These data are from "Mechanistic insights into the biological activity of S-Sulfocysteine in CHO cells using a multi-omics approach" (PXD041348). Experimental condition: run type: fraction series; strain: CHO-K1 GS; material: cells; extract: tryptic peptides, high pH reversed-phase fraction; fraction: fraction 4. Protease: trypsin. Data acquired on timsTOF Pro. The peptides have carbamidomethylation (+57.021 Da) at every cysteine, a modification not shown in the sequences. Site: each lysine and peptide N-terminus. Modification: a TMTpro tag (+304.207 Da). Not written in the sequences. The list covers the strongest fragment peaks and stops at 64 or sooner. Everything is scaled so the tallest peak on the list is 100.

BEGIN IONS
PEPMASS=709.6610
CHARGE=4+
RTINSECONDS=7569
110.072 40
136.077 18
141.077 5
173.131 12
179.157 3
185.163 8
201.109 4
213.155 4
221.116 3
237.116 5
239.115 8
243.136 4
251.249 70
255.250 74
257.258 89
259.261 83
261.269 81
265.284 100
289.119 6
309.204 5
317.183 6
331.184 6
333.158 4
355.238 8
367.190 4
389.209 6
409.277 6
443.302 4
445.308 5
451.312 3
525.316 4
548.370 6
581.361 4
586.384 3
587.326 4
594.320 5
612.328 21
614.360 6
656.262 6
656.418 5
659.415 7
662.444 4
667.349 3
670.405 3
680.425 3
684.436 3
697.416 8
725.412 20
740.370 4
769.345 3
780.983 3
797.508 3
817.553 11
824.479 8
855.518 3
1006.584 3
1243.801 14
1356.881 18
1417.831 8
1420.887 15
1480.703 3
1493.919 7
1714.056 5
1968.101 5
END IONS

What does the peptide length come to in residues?
The peptide is 21 residues long.

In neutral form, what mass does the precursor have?
The value is 2834.615 Da, the product of (m/z − 1.00728) and 4.

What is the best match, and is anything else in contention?
GYSLVSGGTDTHLVLVDLRPK
Confidence in the match: 0.99

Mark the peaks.
548.370 y_2+ +PK
817.553 y_4+ +LR
409.277 y_4++
1243.801 y_8+
1356.881 y_9+ +L
855.518 y_12++ +DTH
612.328 b_3+ +GYS
725.412 b_4+ +L
824.479 b_5+ +V
740.370 b_12++
594.320 b_3-H2O+
697.416 a_4+
110.072 imm. H
136.077 imm. Y

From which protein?
Serine hydroxymethyltransferase (Shmt2, G3HW36), residues 369 to 389 (not unique: other genes encoding it, 1).

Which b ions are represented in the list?
b3, b4, b5 and b12.

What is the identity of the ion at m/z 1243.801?
The peak at m/z 1243.801 comes from y_8+, that is, the last 8 residues (VLVDLRPK), charge 1+.